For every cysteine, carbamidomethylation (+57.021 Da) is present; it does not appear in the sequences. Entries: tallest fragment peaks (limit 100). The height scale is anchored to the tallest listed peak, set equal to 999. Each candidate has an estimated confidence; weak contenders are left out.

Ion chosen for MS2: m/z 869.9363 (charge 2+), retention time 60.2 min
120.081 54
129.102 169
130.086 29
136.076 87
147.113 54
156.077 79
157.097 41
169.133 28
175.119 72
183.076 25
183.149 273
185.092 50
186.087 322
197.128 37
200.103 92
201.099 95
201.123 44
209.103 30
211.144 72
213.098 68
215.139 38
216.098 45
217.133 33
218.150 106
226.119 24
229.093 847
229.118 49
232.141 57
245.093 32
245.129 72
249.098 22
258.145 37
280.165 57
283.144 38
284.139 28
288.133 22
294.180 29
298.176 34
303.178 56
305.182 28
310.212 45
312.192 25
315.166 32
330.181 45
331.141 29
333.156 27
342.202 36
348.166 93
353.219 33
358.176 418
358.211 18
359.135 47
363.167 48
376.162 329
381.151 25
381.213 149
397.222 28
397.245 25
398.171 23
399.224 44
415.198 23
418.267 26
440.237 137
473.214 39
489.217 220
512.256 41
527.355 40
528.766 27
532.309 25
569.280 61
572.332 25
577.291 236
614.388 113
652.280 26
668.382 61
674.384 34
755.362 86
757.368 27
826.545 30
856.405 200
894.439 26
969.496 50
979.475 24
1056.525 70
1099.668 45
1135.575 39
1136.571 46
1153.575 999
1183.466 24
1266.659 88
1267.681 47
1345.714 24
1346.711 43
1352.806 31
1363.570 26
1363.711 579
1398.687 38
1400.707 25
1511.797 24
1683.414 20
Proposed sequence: [+43.0058]-GQFPIPSITWEHAGR (confident)
Chemical formula: C79H115N23O22
Monoisotopic mass: 1737.8587 Da
Share of listed intensity explained: 60%
Bond coverage: 13 of 14
Precursor neutral mass: 1737.858 Da
Residues the ladder does not order: G1-Q2
Fragment ions: immonium F (120.081) | internal PS-CO (157.097) | y1 (175.119) | internal PI-CO (183.149) | internal PS (185.092) | internal IT-H2O (197.128) | a2 (201.099) | internal SI (201.123) | internal HA (209.103) | internal PI (211.144) | internal IT (215.139) | internal FP-CO (217.133) | b2 (229.093) | y2 (232.141) | internal FP (245.129) | internal IPS-H2O (280.165) | internal TW (288.133) | internal IPS (298.176) | y3 (303.178) | a3 (348.166) | internal FPI (358.211) | b3-NH3 (359.135) | b3 (376.162) | internal PSIT (399.224) | y4 (440.237) | b4 (473.214) | y9(2+) (528.766) | y5 (569.280) | y10(2+) (577.291) | y6 (755.362) | y7 (856.405) | y8 (969.496) | y9 (1056.525) | y10-H2O (1135.575) | y10-H2O 13C (1136.571) | y10 (1153.575) | y11 (1266.659) | y12-H2O (1345.714) | y12 (1363.711)

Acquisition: Organism: Homo sapiens. Conditions of this sample: clinical group: histologically normal; time: adult; material: monocytes; extract: basic reversed-phase peptide fractionation; method: basic reversed-phase fractionation, LTQ Orbitrap Elite; fraction: 02. The data were collected using HCD fragmentation.